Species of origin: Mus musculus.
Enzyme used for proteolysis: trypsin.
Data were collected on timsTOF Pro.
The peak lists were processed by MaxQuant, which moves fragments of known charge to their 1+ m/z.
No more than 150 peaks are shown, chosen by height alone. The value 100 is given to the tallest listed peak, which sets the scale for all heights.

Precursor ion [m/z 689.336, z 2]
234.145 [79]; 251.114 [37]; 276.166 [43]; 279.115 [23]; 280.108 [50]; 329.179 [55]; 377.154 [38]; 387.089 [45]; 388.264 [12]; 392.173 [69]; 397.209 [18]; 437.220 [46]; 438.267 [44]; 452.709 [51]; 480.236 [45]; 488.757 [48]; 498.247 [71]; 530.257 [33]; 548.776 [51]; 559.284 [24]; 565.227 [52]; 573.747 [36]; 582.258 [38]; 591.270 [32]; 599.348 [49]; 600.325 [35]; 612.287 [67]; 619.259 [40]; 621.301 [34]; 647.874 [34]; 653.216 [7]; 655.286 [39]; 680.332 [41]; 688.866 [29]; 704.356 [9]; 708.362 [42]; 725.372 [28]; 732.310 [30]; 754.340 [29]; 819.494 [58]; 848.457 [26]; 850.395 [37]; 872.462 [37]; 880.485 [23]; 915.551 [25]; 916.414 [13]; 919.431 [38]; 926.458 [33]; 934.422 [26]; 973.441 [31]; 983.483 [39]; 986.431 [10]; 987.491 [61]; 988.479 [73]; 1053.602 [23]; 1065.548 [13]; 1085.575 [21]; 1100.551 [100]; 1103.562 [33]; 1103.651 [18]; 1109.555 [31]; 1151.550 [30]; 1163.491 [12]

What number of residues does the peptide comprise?
11 residues.

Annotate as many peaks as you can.
y2 at 234.145, internal-INT at 329.179, y3 at 397.209, y4-H2O at 480.236, y4 at 498.247, y5 at 612.287, precursor-H2O^2 at 680.332, y6-NH3 at 708.362, y6 at 725.372, y7 at 872.462, y8 at 987.491, y9 at 1100.551

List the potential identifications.
NYLDFINTYSK (confidence 0.99)